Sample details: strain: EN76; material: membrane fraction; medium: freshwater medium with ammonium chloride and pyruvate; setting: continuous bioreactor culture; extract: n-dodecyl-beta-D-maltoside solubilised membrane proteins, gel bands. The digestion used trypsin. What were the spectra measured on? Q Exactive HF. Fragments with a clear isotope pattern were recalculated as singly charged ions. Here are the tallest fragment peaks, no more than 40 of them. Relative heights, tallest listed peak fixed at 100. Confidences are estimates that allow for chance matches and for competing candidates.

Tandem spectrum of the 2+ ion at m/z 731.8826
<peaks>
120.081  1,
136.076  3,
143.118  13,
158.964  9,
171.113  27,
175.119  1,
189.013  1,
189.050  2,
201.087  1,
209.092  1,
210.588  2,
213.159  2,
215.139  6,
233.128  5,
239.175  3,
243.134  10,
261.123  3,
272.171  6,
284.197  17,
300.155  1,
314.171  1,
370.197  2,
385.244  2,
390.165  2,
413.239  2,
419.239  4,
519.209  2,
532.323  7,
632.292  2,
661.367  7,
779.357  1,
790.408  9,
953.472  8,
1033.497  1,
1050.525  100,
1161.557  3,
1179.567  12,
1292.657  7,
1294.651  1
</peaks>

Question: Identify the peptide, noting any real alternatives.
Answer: AVLEPYEELFPR
Conf.: confident

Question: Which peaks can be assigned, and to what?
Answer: 1050.525 -> y8+, 171.113 -> b2+, 284.197 -> b3+, 143.118 -> a2+, 1179.567 -> y9+, 243.134 -> int(LE), 790.408 -> y6+, 953.472 -> y7+, 1292.657 -> y10+, 661.367 -> y5+, 532.323 -> y4+, 272.171 -> y2+, 215.139 -> int(LE-CO), 233.128 -> int(PY-CO), 419.239 -> y3+, 261.123 -> int(PY), 1161.557 -> y9-H2O+, 136.076 -> imm. Y, 385.244 -> a4+, 390.165 -> int(EPY), 519.209 -> int(EPYE), 413.239 -> b4+, 213.159 -> int(VL), 632.292 -> int(PYEEL), 120.081 -> imm. F, 779.357 -> int(PYEELF), 175.119 -> y1+, 1033.497 -> y8-NH3+

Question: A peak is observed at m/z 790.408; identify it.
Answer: You are looking at y6+ at m/z 790.408, which corresponds to the last 6 residues (EELFPR), charge 1+.

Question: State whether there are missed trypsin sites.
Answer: None were missed.

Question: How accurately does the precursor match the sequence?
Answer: The expected m/z is 731.8825, making the error +0.2 ppm.

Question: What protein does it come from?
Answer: ArnR1-like winged helix-turn-helix domain-containing protein (NVIE_027020, A0A060HKD7), residues 81 to 92.